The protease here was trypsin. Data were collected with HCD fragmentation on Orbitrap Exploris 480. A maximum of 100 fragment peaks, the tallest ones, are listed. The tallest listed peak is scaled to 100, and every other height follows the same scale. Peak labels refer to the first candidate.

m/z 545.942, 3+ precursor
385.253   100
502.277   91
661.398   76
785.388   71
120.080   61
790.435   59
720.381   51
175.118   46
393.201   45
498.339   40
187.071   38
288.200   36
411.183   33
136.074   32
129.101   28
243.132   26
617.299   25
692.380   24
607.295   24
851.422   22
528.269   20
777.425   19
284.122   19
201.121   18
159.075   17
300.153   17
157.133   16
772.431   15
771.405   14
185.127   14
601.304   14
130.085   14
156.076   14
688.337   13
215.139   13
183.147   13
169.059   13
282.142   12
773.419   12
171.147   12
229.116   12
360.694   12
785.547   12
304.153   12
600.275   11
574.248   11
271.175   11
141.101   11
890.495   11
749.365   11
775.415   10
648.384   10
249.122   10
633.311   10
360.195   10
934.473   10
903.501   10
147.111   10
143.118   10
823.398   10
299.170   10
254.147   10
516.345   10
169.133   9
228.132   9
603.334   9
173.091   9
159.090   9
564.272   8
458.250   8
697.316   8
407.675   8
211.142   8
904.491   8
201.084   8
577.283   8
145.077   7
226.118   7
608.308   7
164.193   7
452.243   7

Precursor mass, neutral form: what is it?
M = (m/z − 1.00728) × 3 = 1634.804 Da.

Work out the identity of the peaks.
- 502.277: y(4)+
- 785.388: y(7)+
- 120.080: immonium F
- 720.381: b(6)+
- 175.118: y(1)+
- 393.201: y(7)++
- 243.132: y(4)-NH3++
- 617.299: y(5)+
- 692.380: a(6)+
- 607.295: b(5)+
- 851.422: b(7)+
- 284.122: internal PAD
- 300.153: y(5)-H2O++
- 688.337: y(6)+
- 360.694: b(6)++
- 304.153: b(5)++
- 600.275: y(5)-NH3+

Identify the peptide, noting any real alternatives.
#1 FPHPQLMPADPVMR	99%

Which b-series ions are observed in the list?
b5, b6 and b7.

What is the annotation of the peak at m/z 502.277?
The signal at m/z 502.277 corresponds to y(4)+, namely the last 4 residues (PVMR), charge 1+.

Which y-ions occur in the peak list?
y1, y4, y5, y6 and y7.

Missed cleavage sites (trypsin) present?
There are none.